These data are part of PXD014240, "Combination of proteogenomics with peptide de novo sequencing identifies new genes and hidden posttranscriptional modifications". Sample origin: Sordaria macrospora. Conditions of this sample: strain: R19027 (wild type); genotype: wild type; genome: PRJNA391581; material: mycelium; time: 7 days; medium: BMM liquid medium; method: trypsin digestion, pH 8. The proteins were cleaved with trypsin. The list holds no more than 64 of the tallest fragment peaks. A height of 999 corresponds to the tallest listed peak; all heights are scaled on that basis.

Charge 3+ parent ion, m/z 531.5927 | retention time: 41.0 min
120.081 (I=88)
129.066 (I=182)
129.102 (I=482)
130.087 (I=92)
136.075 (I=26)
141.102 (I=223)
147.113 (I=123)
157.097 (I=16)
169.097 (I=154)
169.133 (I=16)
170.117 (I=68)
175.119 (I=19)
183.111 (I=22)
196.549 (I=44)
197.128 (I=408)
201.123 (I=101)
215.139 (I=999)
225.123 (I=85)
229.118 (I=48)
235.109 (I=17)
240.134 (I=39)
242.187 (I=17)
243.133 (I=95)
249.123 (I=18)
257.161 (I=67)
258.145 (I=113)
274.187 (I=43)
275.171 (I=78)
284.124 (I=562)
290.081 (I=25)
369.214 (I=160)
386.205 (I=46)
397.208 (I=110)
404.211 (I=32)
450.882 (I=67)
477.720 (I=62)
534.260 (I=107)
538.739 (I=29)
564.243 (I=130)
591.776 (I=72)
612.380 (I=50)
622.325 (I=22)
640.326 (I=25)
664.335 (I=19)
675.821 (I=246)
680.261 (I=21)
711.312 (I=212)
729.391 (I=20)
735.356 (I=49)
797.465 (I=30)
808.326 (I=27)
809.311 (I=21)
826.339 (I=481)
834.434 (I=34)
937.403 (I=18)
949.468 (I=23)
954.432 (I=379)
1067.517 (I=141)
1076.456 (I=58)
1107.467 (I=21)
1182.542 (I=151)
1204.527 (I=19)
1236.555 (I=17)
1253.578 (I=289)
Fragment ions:
120.081 imm. F
129.102 y1-H2O
130.087 y1-NH3
141.102 internal-PA-CO
147.113 y1
169.097 internal-PA
201.123 internal-DI-CO
215.139 a2
225.123 b2-H2O
229.118 internal-DI
242.187 internal-IK
243.133 b2
257.161 y2-H2O
258.145 y2-NH3
275.171 y2
284.124 internal-PAD
290.081 internal-C[Carbamidomethyl]E
386.205 y3-H2O
397.208 internal-IPAD
404.211 y3
450.882 y11+++
477.720 y7++
534.260 y8++
564.243 y4
591.776 y9++
640.326 internal-PADIKD
675.821 y11++
711.312 y5
808.326 y6-H2O
809.311 y6-NH3
826.339 y6
937.403 y7-NH3
954.432 y7
1067.517 y8
1182.542 y9
1236.555 y10-NH3
1253.578 y10
Candidates, best first: {"EIPADIKDFC[Carbamidomethyl]EQK": 0.99}
Chemical formula: C69H109N17O24S
Monoisotopic mass: 1591.7552 Da
Mass error: +0.7 ppm
Cleavages seen: 11 of 12
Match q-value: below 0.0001
Protein's organism: Sordaria macrospora
Measured neutral mass: 1591.756 Da